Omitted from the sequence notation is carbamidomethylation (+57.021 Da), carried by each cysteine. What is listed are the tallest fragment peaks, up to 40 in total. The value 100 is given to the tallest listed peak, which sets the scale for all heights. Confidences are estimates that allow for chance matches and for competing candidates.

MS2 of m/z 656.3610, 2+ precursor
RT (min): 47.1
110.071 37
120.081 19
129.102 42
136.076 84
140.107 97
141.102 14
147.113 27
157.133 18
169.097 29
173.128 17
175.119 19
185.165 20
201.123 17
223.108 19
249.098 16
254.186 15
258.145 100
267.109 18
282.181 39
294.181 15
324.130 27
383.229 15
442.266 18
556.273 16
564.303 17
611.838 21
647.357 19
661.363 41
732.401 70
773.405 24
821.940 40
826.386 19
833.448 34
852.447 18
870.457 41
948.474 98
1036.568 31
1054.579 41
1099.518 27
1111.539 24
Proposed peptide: KPTTEEK[Propionyl]K[Propionyl]PAA
Confidence in the match: high
Modifications: propionylation on K7 and propionylation on K8
Monoisotopic mass: 1310.7082 Da
Source protein: Large ribosomal subunit protein uL4 (RPL4, P36578)
Position in protein: 417-427
Stretches of unproven order: K1-K7, P9-A10
Peak assignments:
110.071 37 [?]
120.081 19 [?]
129.102 42 [?]
136.076 84 [?]
140.107 97 [?]
141.102 14 [?]
147.113 27 [?]
157.133 18 [?]
169.097 29 [?]
173.128 17 [?]
175.119 19 [?]
185.165 20 [?]
201.123 17 [?]
223.108 19 [?]
249.098 16 [?]
254.186 15 [?]
258.145 100 [y3]
267.109 18 [?]
282.181 39 [?]
294.181 15 [?]
324.130 27 [?]
383.229 15 [?]
442.266 18 [y4]
556.273 16 [?]
564.303 17 [?]
611.838 21 [b10 2+]
647.357 19 [p-H2O 2+]
661.363 41 [?]
732.401 70 [?]
773.405 24 [?]
821.940 40 [?]
826.386 19 [?]
833.448 34 [?]
852.447 18 [b7-H2O]
870.457 41 [b7]
948.474 98 [?]
1036.568 31 [b8-H2O]
1054.579 41 [b8]
1099.518 27 [?]
1111.539 24 [?]

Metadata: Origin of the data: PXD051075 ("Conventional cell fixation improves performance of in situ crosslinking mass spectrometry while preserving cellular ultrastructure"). Species listed for the study: Escherichia coli and Homo sapiens. Experimental condition: strain: A549; material: cells; treatment: 4% formaldehyde fixation; dose: 1 mM labeling reagent; time: 30 min labeling; medium: Ham's F-12K with 10% FBS. The proteins were cleaved with trypsin. For these measurements the instrument was Orbitrap Eclipse and fragmentation was done by HCD.